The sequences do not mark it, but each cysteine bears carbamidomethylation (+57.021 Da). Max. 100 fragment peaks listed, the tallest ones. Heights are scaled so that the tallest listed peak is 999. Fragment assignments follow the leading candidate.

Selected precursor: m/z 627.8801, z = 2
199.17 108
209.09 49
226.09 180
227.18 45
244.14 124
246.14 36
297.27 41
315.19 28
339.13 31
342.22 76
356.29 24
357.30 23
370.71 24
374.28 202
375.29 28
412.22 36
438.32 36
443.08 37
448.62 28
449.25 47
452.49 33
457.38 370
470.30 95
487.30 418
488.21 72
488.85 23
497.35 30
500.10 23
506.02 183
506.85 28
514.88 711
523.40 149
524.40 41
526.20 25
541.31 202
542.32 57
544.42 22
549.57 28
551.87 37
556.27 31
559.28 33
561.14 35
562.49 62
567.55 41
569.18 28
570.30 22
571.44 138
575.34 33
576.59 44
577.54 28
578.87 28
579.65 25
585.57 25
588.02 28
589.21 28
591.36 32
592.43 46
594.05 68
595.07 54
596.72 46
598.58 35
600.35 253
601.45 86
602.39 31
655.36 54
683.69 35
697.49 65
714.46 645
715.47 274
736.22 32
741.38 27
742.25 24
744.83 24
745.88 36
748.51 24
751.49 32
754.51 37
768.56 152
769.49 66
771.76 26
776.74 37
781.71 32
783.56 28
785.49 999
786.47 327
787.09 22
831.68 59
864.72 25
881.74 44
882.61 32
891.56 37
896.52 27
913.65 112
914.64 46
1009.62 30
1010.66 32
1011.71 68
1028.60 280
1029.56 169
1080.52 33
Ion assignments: 246.14 y2 +AR, 374.28 y3 +Q, 487.30 y4 +I, 600.35 y5 +L, 714.46 y6 +N, 785.49 y7 +A, 913.65 y8 +K, 457.38 y8++, 1028.60 y9 +D, 514.88 y9++, 571.44 y10++ +I, 342.22 b3 +LID, 470.30 b4 +K, 541.31 b5 +A, 655.36 b6 +N, 768.56 b7 +L, 1009.62 b9 +IQ, 896.52 y8-NH3, 1010.66 y9-H2O, 209.09 b2-H2O, 523.40 b5-H2O, 751.49 b7-NH3, 199.17 a2, 375.29 y3 iso1, 488.21 y4 iso1, 542.32 b5 iso1, 601.45 y5 iso1, 715.47 y6 iso1, 769.49 b7 iso1, 786.47 y7 iso1, 914.64 y8 iso1, 1029.56 y9 iso1
Candidate sequences:
1. LIDKANLIQAR	0.99
Mods: none
Molecular formula: C55H99N17O16
Theoretical neutral mass: 1253.7456 Da
Error: +0.1 ppm
Explained intensity: 70%
Observed mass: 1253.746 Da
Residues the ladder does not order: A10-R11

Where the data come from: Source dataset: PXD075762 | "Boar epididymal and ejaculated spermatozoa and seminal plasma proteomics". The origin of the sample is Sus scrofa domesticus. The protease used was trypsin. Note that the data were acquired on LTQ Orbitrap Velos with CID fragmentation. Fragments were measured at unit resolution, so match them within 0.5 m/z.